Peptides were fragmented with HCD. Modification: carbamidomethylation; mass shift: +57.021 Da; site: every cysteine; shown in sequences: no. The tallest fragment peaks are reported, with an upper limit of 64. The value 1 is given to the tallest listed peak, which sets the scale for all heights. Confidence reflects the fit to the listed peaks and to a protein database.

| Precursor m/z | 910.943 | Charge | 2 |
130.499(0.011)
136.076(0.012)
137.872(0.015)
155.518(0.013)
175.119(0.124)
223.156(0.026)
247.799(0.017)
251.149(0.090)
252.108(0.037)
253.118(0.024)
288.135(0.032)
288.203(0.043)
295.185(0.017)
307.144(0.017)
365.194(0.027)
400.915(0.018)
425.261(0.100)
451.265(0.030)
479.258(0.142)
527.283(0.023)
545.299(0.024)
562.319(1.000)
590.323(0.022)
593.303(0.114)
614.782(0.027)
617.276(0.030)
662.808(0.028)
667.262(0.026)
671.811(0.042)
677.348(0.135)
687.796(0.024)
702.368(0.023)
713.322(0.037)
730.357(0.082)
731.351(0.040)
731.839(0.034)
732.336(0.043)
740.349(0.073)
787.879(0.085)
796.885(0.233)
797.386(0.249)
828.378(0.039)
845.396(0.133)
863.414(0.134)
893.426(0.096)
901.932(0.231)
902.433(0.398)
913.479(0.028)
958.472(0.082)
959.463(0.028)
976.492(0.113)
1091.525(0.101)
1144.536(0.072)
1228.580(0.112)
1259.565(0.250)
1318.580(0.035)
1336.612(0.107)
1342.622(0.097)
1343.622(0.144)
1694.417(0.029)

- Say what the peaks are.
  175.119 → y1
288.203 → y2
425.261 → y3
562.319 → y4
677.348 → y5
863.414 → y7
976.492 → y8
1091.525 → y9
1228.580 → y10
1342.622 → y11
671.811 → y11 2+
740.349 → y12 2+
796.885 → y13 2+
479.258 → b4
593.303 → b5
730.357 → b6
845.396 → b7
958.472 → b8
1144.536 → b10
1259.565 → b11
545.299 → y4-NH3
959.463 → y8-NH3
662.808 → y11-H2O 2+
731.839 → y12-NH3 2+
787.879 → y13-H2O 2+
451.265 → a4
702.368 → a6
901.932 → precursor-H2O 2+
902.433 → precursor-NH3 2+
223.156 → internal LH-CO
251.149 → internal LH
252.108 → internal HN
365.194 → internal LHN
732.336 → y12-NH3 2+ iso1
797.386 → y13 2+ iso1
1343.622 → y11 iso1

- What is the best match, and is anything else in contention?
  IDLHNHDLGEN[Deamidated]HHLR
Posterior probability: 99%
Competing matches: none

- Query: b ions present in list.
  b4, b5, b6, b7, b8, b10 and b11.

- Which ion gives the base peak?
  m/z 562.319: y4, the last 4 residues (HHLR), charge 1+.